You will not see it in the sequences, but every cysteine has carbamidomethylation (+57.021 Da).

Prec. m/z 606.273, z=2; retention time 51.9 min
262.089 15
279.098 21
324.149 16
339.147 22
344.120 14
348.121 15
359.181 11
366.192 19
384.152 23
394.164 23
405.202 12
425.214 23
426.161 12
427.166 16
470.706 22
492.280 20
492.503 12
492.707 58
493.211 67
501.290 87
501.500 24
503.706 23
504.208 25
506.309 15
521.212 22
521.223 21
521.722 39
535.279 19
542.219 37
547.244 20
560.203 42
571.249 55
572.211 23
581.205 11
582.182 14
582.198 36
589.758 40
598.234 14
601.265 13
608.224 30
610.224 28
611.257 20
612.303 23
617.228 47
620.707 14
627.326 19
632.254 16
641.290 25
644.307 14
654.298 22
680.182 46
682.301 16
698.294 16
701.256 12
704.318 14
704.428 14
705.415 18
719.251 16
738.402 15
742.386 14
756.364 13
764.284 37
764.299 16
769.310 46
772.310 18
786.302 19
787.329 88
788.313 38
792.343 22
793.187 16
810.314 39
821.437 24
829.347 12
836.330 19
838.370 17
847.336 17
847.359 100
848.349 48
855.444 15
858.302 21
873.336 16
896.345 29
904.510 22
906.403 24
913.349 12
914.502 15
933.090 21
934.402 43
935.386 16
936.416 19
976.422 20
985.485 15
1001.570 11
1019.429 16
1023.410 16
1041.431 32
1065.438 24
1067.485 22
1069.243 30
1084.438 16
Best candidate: AVGHGSYDFMK 0.99
Modifications: none; Calculated monoisotopic mass: 1210.5441 Da; Intensity explained: 25%; Precursor neutral mass: 1210.531 Da; Order not fixed by the main ion series: A1-V2, G5-D8
Fragment assignments:
425.214,y3
847.359,y7
492.707,y8++
1041.431,y9
521.223,y9++
787.329,b8
394.164,b8++
934.402,b9
1065.438,b10
772.310,y6-H2O
829.347,y7-H2O
1023.410,y9-H2O
654.298,b7-H2O
769.310,b8-H2O
906.403,a9
493.211,y8++ isotope

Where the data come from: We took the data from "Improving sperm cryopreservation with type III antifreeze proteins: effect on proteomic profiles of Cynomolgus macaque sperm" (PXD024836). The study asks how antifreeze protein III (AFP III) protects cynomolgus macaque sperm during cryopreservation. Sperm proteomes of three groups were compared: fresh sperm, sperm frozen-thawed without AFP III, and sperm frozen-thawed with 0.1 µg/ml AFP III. Experimental condition: organism: Macaca fascicularis; material: sperm. Enzyme used for proteolysis: trypsin. Instrument for these spectra: timsTOF Pro.